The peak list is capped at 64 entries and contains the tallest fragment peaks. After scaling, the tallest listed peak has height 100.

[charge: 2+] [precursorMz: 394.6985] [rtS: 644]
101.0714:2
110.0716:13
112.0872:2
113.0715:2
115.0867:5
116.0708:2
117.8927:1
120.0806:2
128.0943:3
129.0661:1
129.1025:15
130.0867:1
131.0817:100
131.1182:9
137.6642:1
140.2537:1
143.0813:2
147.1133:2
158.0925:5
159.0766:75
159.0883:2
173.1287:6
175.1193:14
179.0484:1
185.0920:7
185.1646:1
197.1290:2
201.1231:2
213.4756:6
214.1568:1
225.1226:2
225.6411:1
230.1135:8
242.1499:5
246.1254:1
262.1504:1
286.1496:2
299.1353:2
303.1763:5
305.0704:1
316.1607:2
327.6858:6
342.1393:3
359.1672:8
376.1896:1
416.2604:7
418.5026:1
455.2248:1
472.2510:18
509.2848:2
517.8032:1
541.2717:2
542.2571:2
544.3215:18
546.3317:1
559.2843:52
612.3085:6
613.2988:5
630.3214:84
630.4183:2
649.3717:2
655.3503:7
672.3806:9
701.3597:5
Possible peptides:
1. SAASLN(-nh3)SR (75%)
2. something unlisted (25%)
Identified fragments: imm(R-NH3) (112.09); AA-CO internal (115.09); a2+ (131.08); AA internal (143.08); y1-NH3+ (158.09); b2+ (159.08); SL-CO internal (173.13); y1+ (175.12); SL internal (201.12); b3+ (230.11); y2+ (262.15); b4-H2O+ (299.14); y3-NH3+ (342.14); y3+ (359.17); y4-NH3+ (455.22); y4+ (472.25); y5-H2O+ (541.27); y5-NH3+ (542.26); y5+ (559.28); y6-H2O+ (612.31); y6-NH3+ (613.30); y6+ (630.32); y7+ (701.36)

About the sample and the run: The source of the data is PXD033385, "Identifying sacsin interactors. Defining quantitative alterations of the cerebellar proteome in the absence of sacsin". The study's record names Homo sapiens and Mus musculus. Recorded for this sample: strain: SH-SY5Y; material: SH-SY5Y cells differentiated into neurons; genotype: SACS knockout; treatment: anti-sacsin immunoprecipitation; extract: sacsin immunoprecipitation eluate; method: Q Exactive HF. Proteins were subjected to digestion with trypsin. Fragmentation used: HCD.